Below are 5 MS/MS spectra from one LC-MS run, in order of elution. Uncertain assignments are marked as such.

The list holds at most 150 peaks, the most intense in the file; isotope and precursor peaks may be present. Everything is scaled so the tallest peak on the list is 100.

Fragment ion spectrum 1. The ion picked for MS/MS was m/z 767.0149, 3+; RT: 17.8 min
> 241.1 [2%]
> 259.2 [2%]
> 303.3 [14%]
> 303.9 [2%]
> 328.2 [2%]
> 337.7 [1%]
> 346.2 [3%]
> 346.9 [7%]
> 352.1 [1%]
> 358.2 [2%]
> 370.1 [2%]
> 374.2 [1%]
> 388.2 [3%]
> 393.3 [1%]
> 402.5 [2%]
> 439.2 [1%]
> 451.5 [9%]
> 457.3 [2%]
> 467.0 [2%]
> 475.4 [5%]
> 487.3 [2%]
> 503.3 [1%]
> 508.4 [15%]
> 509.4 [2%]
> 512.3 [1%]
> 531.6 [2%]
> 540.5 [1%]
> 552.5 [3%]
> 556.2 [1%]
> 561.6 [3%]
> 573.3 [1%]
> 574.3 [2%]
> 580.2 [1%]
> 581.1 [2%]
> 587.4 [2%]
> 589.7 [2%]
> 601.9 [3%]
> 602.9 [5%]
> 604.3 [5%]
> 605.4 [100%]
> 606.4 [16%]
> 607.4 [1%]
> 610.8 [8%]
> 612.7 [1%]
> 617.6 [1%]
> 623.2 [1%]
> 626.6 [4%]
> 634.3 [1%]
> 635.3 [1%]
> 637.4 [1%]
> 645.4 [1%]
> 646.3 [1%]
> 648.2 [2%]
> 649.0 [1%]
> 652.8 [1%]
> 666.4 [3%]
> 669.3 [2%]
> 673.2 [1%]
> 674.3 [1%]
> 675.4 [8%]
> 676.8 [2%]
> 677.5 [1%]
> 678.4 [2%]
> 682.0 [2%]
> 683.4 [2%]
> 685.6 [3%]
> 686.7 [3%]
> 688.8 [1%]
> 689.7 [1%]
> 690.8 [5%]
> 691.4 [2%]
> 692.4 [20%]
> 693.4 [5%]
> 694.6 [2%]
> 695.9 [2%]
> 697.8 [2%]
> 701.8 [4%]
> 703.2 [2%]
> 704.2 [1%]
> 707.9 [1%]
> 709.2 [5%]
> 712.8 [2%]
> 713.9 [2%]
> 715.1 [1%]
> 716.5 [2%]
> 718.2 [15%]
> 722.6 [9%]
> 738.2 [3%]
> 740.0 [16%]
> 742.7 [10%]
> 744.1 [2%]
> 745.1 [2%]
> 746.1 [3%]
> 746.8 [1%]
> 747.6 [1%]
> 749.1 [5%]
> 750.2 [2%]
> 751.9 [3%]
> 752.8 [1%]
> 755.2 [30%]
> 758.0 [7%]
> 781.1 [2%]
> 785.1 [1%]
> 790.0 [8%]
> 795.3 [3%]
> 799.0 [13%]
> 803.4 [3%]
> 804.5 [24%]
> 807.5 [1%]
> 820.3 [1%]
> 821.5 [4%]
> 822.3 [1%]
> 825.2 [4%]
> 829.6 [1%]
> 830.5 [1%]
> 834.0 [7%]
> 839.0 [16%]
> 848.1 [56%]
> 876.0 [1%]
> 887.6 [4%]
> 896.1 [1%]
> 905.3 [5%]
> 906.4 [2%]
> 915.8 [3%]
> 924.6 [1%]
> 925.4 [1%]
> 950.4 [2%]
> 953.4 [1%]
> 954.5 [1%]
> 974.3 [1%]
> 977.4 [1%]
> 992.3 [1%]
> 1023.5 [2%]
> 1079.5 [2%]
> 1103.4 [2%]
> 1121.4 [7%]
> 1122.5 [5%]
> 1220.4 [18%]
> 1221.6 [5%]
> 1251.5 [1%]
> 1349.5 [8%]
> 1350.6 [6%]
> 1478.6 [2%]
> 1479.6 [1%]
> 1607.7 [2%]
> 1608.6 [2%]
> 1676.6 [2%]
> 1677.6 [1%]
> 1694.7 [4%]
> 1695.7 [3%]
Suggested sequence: [+304.2071]-STC[+57.0215]GDS[+79.9663]EVEEESPGK[+304.2071] (0.70); or [+304.2071]-S[+79.9663]TC[+57.0215]GDSEVEEESPGK[+304.2071] (0.15); or [+304.2071]-ST[+79.9663]C[+57.0215]GDSEVEEESPGK[+304.2071] (0.15)
Positional isomers that this scan does not fully resolve.
Annotated peaks (best match):
m/z 508.4: y2 +GK[+304.2071]
m/z 605.4: y3 +P
m/z 303.3: y3++
m/z 692.4: y4 +S
m/z 821.5: y5 +E
m/z 1121.4: b7
m/z 1220.4: b8 +V
m/z 610.8: b8++
m/z 1349.5: b9 +E
m/z 740.0: b10++ +E
m/z 1607.7: b11 +E
m/z 804.5: b11++
m/z 1694.7: b12 +S
m/z 848.1: b12++
m/z 587.4: y3-H2O
m/z 803.4: y5-H2O
m/z 905.3: y14-H3PO4++
m/z 1251.5: b9-H3PO4
m/z 690.8: b10-H3PO4++
m/z 755.2: b11-H3PO4++
m/z 1676.6: b12-H2O
m/z 799.0: b12-H3PO4++
m/z 839.0: b12-H2O++
m/z 915.8: b14-H2O++
m/z 509.4: y2 isotope
m/z 606.4: y3 isotope
m/z 693.4: y4 isotope
m/z 822.3: y5 isotope
m/z 1221.6: b8 isotope
m/z 1350.6: b9 isotope
m/z 1608.6: b11 isotope
m/z 1677.6: b12-H2O isotope
m/z 1695.7: b12 isotope

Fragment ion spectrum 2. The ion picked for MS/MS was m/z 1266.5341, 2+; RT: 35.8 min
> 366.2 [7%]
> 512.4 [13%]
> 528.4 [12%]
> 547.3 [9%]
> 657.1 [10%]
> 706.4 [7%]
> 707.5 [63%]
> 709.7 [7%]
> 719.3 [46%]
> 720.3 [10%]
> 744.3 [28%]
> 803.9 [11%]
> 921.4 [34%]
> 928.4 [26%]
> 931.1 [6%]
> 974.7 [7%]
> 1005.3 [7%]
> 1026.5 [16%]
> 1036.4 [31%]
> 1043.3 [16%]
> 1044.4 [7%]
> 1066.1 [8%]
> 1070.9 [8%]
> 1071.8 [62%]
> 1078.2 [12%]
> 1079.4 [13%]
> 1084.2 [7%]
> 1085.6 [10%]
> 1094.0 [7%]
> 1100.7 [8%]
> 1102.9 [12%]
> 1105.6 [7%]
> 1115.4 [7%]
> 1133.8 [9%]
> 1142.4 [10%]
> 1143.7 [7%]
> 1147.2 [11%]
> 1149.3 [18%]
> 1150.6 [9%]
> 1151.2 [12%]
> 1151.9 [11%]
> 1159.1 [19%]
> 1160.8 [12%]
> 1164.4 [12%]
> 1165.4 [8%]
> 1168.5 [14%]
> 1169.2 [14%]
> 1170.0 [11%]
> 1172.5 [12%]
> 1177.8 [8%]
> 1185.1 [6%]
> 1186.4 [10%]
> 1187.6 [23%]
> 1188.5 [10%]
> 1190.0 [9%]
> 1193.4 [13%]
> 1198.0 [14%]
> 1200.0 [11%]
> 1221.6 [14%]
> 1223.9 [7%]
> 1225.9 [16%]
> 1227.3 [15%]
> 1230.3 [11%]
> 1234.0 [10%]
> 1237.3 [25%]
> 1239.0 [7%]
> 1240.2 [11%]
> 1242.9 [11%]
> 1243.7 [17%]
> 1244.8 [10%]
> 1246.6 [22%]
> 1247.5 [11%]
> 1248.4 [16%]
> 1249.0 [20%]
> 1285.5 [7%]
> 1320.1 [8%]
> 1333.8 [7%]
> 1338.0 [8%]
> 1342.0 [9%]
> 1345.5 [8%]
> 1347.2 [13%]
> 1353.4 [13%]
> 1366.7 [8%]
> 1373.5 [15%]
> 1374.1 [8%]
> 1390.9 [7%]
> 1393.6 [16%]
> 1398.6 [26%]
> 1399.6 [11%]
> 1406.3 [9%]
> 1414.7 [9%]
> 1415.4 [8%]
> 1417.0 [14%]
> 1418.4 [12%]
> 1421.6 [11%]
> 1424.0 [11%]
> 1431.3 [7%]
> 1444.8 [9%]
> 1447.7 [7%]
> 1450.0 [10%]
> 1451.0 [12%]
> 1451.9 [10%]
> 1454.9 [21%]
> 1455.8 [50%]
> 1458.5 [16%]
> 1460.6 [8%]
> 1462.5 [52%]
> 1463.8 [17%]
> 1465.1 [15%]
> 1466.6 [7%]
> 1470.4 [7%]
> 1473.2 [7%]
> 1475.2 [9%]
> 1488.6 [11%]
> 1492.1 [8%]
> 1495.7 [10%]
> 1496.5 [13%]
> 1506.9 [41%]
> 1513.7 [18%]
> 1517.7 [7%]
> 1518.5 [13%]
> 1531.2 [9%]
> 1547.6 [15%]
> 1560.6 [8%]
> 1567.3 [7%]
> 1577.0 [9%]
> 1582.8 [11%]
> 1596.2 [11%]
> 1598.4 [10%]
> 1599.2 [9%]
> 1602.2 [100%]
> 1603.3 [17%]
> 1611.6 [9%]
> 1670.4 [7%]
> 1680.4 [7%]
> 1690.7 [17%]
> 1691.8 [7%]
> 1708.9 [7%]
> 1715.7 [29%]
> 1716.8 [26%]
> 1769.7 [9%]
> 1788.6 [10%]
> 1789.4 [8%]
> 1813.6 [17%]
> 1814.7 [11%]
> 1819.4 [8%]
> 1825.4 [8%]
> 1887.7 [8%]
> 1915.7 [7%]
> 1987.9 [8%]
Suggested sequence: [+304.2071]-LEGDSDDLLEDS[+79.9663]DSEEHSR (0.95)
PTMs: a TMTpro tag on the N-terminus and phosphorylation on S12
Formula: C92[13C]7H156N25[15N]2O48P
Monoisotopic mass: 2531.0509 Da
Peptide ends: one end was not made by the enzyme
Annotated peaks:
m/z 744.3: y6
m/z 1026.5: y8 +S[+79.9663]D
m/z 1496.5: y12
m/z 1611.6: y13 +D
m/z 1813.6: y15 +SD
m/z 547.3: b2 +[+304.2071]-LE
m/z 719.3: b4 +GD
m/z 921.4: b6 +SD
m/z 1036.4: b7 +D
m/z 928.4: y8-H3PO4
m/z 1043.3: y9-H3PO4
m/z 1172.5: y10-H3PO4
m/z 1285.5: y11-H3PO4
m/z 1398.6: y12-H3PO4
m/z 1715.7: y15-H3PO4
m/z 1887.7: y17-H3PO4
m/z 1690.7: b13-H3PO4
m/z 720.3: b4 isotope
m/z 1044.4: y9-H3PO4 isotope
m/z 1399.6: y12-H3PO4 isotope
m/z 1691.8: b13-H3PO4 isotope
m/z 1716.8: y15-H3PO4 isotope
m/z 1814.7: y15 isotope

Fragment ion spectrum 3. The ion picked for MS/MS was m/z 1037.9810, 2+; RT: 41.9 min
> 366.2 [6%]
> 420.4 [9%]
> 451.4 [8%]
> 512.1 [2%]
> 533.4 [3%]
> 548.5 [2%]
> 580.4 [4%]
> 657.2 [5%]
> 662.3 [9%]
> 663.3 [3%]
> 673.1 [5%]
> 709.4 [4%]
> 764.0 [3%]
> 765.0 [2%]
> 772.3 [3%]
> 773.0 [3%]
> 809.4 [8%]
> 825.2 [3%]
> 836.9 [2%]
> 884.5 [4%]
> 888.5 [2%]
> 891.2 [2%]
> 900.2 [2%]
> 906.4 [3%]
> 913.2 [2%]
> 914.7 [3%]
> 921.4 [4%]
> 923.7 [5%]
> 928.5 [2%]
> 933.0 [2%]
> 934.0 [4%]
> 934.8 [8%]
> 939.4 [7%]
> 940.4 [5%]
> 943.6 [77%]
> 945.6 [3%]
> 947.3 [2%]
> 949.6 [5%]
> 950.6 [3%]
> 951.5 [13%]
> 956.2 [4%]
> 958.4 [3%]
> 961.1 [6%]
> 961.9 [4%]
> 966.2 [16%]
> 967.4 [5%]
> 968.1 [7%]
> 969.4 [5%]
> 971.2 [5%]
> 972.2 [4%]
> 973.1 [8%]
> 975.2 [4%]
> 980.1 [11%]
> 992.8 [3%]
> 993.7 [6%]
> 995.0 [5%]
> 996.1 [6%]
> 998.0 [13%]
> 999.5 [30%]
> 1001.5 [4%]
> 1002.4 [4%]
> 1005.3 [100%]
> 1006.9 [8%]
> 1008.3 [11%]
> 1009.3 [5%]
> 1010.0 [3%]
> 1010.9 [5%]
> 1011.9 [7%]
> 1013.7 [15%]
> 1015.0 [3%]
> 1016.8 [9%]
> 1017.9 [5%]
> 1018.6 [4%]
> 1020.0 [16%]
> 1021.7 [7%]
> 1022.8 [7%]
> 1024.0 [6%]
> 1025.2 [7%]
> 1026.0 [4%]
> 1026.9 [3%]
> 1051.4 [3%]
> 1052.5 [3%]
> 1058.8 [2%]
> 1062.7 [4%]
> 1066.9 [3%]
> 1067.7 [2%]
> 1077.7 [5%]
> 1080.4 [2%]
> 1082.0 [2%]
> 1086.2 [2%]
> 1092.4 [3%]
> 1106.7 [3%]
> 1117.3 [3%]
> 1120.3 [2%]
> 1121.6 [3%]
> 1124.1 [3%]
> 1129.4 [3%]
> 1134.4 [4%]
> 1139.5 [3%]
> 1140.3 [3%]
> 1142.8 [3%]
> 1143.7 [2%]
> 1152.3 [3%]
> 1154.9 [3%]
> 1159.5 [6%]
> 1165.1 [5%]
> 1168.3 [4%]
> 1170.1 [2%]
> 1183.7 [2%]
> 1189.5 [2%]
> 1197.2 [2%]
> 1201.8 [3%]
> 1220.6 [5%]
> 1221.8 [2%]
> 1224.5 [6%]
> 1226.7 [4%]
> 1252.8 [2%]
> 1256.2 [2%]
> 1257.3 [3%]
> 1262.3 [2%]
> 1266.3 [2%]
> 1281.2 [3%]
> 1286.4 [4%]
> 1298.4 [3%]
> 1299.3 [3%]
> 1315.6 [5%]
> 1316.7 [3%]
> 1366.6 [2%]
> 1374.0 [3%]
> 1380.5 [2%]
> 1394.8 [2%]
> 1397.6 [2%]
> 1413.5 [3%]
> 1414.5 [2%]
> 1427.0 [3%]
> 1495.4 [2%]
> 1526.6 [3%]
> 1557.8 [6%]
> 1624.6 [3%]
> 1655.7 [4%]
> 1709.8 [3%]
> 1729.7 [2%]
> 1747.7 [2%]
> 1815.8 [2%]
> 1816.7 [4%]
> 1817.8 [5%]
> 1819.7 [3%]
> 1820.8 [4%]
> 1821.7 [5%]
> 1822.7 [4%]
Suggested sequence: [+304.2071]-DLEFC[+57.0215]S[+79.9663]TEEEK[+304.2071] (0.70); or [+304.2071]-DLEFC[+57.0215]ST[+79.9663]EEEK[+304.2071] (0.20)
Positional isomers that this scan does not fully resolve.
Annotated peaks (best match):
m/z 451.4: y1 +K[+304.2071]
m/z 580.4: y2 +E
m/z 709.4: y3 +E
m/z 939.4: y5 +TE
m/z 1413.5: y8 +FC[+57.0215]S[+79.9663]
m/z 1655.7: y10 +LE
m/z 420.4: b1 +[+304.2071]-D
m/z 533.4: b2 +L
m/z 662.3: b3 +E
m/z 809.4: b4 +F
m/z 969.4: b5 +C[+57.0215]
m/z 1366.6: b8 +S[+79.9663]TE
m/z 1624.6: b10 +EE
m/z 1008.3: y6-H3PO4
m/z 1315.6: y8-H3PO4
m/z 1557.8: y10-H3PO4
m/z 951.5: b5-H2O
m/z 1139.5: b7-H3PO4
m/z 1397.6: b9-H3PO4
m/z 1526.6: b10-H3PO4
m/z 663.3: b3 isotope
m/z 940.4: y5 isotope
m/z 1009.3: y6-H3PO4 isotope
m/z 1140.3: b7-H3PO4 isotope
m/z 1316.7: y8-H3PO4 isotope
m/z 1414.5: y8 isotope

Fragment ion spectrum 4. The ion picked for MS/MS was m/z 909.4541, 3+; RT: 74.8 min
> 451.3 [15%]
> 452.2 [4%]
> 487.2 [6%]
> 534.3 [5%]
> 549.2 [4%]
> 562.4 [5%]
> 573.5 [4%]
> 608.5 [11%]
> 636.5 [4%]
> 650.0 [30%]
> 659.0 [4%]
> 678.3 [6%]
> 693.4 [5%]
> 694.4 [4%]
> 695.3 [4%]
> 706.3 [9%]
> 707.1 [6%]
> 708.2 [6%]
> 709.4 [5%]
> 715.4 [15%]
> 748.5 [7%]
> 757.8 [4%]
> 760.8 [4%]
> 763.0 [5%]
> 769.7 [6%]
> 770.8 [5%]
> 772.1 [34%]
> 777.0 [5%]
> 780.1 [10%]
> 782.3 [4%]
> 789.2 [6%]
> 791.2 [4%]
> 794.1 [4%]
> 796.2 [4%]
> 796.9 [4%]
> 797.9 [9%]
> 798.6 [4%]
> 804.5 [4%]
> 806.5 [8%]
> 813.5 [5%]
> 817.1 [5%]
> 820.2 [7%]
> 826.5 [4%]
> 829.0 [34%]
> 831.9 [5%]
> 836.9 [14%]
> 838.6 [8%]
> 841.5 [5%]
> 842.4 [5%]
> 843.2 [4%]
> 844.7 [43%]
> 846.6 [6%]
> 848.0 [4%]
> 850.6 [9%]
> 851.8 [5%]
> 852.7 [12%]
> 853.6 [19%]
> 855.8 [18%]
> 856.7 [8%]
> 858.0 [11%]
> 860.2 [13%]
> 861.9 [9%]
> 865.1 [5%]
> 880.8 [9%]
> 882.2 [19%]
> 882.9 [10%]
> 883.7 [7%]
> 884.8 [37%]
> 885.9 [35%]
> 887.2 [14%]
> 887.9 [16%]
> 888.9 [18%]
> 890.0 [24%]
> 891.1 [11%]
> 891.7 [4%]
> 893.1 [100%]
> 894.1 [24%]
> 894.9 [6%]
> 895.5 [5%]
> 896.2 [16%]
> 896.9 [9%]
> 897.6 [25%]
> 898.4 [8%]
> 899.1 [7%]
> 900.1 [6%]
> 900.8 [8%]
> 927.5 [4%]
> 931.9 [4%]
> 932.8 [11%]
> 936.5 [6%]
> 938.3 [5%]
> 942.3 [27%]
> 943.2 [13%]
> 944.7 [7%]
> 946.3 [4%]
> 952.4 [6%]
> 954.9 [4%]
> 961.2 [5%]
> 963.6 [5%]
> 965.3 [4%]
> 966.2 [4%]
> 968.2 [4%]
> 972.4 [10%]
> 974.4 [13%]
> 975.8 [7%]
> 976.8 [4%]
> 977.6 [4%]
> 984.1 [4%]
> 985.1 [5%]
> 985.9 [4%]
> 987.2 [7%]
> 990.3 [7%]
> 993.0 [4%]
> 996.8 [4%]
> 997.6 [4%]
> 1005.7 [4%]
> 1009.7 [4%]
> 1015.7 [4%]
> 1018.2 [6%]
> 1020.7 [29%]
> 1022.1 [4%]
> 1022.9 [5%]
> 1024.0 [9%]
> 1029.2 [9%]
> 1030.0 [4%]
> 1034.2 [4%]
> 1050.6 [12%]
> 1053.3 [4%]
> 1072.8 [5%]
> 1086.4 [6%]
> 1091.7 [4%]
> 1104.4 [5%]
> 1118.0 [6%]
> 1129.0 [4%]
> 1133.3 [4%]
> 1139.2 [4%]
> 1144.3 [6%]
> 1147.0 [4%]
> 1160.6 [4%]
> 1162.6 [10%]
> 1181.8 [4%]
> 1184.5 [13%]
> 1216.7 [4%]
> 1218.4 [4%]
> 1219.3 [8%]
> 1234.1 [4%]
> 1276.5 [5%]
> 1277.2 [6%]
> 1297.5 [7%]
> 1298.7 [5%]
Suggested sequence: [+304.2071]-QGAIYHGLATLLNQPS[+79.9663]PM[+15.9949]MQR (0.50); or [+304.2071]-QGAIYHGLATLLNQPS[+79.9663]PMM[+15.9949]QR (0.45)
Positional isomers that this scan does not fully resolve.
Annotated peaks (best match):
m/z 678.3: y5
m/z 942.3: y7 +PS[+79.9663]
m/z 1184.5: y9 +NQ
m/z 1297.5: y10 +L
m/z 974.4: b6
m/z 608.5: b9++ +GLA
m/z 715.4: b11++ +TL
m/z 772.1: b12++ +L
m/z 829.0: b13++ +N
m/z 893.1: b14++ +Q
m/z 972.4: y8-H3PO4
m/z 706.3: y11++ or b11-H2O++
m/z 943.2: y7 isotope

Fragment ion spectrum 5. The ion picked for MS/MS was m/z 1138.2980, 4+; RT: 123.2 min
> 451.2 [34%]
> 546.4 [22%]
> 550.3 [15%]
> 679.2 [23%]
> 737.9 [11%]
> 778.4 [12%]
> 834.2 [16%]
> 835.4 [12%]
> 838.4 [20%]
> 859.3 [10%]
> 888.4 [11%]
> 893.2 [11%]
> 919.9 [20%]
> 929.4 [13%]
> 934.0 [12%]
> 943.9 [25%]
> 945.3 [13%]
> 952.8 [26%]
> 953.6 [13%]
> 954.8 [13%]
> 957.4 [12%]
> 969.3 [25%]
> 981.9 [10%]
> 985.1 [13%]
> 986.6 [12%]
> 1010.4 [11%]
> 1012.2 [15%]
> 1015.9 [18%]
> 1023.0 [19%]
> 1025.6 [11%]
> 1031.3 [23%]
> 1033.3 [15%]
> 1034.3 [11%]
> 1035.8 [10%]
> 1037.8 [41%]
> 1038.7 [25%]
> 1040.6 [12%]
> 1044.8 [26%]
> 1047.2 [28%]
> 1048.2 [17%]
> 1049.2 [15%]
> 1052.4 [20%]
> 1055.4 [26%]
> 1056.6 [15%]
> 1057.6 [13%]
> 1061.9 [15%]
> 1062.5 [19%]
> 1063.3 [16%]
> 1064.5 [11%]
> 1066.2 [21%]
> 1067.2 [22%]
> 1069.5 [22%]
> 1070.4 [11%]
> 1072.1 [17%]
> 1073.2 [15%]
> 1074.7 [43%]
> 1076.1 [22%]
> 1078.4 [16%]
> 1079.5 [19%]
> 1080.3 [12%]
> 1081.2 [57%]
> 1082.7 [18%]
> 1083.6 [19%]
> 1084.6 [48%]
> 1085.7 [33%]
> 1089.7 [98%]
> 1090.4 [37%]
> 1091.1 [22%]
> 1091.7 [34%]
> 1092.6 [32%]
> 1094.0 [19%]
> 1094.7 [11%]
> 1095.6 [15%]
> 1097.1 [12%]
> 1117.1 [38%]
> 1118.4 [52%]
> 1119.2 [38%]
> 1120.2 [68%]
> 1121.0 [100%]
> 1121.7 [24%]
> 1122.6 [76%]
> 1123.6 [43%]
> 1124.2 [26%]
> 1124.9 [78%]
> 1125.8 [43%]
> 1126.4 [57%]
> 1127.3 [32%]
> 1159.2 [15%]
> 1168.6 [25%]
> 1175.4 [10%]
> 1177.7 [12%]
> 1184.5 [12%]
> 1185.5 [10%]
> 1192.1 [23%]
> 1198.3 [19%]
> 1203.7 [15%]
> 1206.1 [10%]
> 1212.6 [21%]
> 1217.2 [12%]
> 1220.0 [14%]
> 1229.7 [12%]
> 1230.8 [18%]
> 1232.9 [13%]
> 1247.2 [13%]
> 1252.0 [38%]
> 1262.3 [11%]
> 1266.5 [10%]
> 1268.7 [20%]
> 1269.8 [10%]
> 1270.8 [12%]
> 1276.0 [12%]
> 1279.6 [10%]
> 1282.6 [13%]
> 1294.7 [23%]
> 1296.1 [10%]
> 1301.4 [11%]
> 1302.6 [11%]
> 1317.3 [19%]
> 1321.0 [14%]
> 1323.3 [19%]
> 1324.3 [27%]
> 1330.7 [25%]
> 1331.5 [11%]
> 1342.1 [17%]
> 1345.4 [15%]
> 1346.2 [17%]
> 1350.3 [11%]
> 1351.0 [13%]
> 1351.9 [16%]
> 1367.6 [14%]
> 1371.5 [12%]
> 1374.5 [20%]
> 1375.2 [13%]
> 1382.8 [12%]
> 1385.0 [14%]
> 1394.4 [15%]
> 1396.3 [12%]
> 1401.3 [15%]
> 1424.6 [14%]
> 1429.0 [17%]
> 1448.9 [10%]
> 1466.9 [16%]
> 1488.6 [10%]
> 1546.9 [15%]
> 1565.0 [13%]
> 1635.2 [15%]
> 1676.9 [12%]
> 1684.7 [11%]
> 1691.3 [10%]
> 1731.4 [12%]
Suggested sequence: [+304.2071]-VQGEAVSNIQENTQT[+79.9663]PTVQEESEEEEVDETGVEVK[+304.2071] picked at isotope +1 (0.20); or [+304.2071]-VQGEAVSNIQENTQTPTVQEES[+79.9663]EEEEVDETGVEVK[+304.2071] picked at isotope +1 (0.10); or [+304.2071]-VQGEAVSNIQENTQTPTVQEESEEEEVDET[+79.9663]GVEVK[+304.2071] picked at isotope +1 (0.10)
Positional isomers that this scan does not fully resolve.
Annotated peaks (best match):
m/z 451.2: y1 +K[+304.2071]
m/z 550.3: y2 +V
m/z 778.4: y4 +VE
m/z 1279.6: y9
m/z 1488.6: y23++
m/z 888.4: b6
m/z 1089.7: b8 +SN
m/z 1330.7: b10 +IQ
m/z 1091.7: b17++

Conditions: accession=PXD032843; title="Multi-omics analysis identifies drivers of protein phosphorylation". Source organism: Mus musculus. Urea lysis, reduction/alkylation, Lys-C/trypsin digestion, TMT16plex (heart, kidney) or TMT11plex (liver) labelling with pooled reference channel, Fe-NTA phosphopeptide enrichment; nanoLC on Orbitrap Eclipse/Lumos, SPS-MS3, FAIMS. Sample conditions: strain: Collaborative Cross strains (mixed in multiplex); material: kidney; treatment: fasted 6 hours; extract: Fe-NTA phosphopeptide enrichment; multiplexed samples: male and female mice of 58 Collaborative Cross strains plus pooled reference. Digestion protease: Lys-C. Fragmentation = CID. Fragments were measured at unit resolution, so match them within 0.5 m/z.